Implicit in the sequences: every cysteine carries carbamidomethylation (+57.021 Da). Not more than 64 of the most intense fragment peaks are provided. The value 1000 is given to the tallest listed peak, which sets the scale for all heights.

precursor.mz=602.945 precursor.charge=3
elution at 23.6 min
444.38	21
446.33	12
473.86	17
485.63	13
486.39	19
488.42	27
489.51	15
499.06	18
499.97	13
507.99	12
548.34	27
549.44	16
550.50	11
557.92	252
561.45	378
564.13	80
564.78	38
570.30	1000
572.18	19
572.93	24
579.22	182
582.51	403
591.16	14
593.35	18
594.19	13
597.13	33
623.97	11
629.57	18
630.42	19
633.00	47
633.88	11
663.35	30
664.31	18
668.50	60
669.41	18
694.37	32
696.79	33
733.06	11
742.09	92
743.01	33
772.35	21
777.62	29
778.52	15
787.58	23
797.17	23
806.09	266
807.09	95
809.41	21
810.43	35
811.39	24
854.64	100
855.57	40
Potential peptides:
  VPGAFAGTCHDTFAAER (0.99)
Monoisotopic mass: 1805.8155 Da
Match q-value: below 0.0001
Observed mass: 1805.813 Da
Order not fixed by the main ion series: G7-H10, T12-R17
Peak identities:
| m/z | ion |
|---|---|
| 570.30 | y16^3 |
| 806.09 | y15^2 |
| 854.64 | y16^2 |
| 742.09 | y13^2 |
| 564.13 | y16-H2O^3 |
| 668.50 | y12^2 |
| 633.00 | y11^2 |
| 694.37 | y6 |
| 777.62 | y14^2 |
| 809.41 | y7 |

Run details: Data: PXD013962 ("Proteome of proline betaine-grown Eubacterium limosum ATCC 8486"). This sample is of Eubacterium limosum origin. Conditions of this sample: strain: ATCC 8486; material: cells; medium: defined medium with 50 mM proline betaine; treatment: growth substrate proline betaine. Protease for the digest: trypsin. Run on Orbitrap Fusion. Fragment m/z values are accurate only to about 0.5.